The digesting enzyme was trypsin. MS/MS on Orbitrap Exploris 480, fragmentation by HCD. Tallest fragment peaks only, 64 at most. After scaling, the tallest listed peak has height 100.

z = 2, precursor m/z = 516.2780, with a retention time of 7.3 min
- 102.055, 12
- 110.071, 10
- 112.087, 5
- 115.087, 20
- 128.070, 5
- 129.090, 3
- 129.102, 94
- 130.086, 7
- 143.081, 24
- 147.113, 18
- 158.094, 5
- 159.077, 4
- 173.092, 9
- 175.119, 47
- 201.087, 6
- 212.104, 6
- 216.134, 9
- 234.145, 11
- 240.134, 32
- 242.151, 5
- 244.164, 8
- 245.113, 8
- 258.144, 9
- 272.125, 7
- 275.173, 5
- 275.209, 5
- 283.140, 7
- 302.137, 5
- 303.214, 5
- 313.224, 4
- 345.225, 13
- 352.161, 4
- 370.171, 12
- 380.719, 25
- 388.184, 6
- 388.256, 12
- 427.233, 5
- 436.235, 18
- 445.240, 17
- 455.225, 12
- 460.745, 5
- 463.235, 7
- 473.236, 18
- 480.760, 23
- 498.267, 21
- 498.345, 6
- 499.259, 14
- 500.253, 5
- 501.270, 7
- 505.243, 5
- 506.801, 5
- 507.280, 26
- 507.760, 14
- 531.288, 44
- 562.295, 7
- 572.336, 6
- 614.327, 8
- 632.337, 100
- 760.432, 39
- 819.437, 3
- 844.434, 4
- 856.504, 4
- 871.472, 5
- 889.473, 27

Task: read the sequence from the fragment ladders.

Precursor m/z 516.2780, charge 2+, neutral mass 1030.541 Da.

y ladder from the C-terminus, baseline water + proton = 19.018:
y1 175.119: +156.101 = R
y3 345.225: +170.106 = possibly A + V, or G + L/I (order not shown)
y? 531.288: +186.063 = possibly W, or A + D, or E + G (order not shown)
y? 632.337: +101.049 = T
y? 760.432: +128.095 = K
y? 889.473: +129.041 = E
Last y ion to whole peptide (MH+): 142.08 = a gap consistent with A + A

b series, N-terminal end first, starting from the mass of a proton (1.007):
b2 143.081: +142.074 = a gap consistent with A + A
b3 272.125: +129.044 = E
b5 501.270: +229.145 = possibly K + T (order not shown)

From these steps alone: <142.074>EKT<186.063><170.106>R.

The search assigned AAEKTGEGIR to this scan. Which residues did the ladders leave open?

142.074 = AA (calculated 142.074)
186.063 = GE (calculated 186.064)
170.106 = GI (calculated 170.106)
The peptide's calculated mass is 1030.541 Da.

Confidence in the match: confident
Peak assignments: imm E 102.055, imm R-NH3 112.087, a2+ 115.087, b2+ 143.081, y1-NH3+ 158.094, TG internal 159.077, AE-CO internal 173.092, y1+ 175.119, AE internal 201.087, EK-H2O internal 240.134, EK internal 258.144, b3+ 272.125, y3+ 345.225, y7++ 380.719, y8-H2O++ 436.235, y8++ 445.240, y9++ 480.760, b5+ 501.270, prec-NH3++ 507.760, y5+ 531.288, y6-H2O+ 614.327, y6+ 632.337, y7+ 760.432, y8-H2O+ 871.472, y8+ 889.473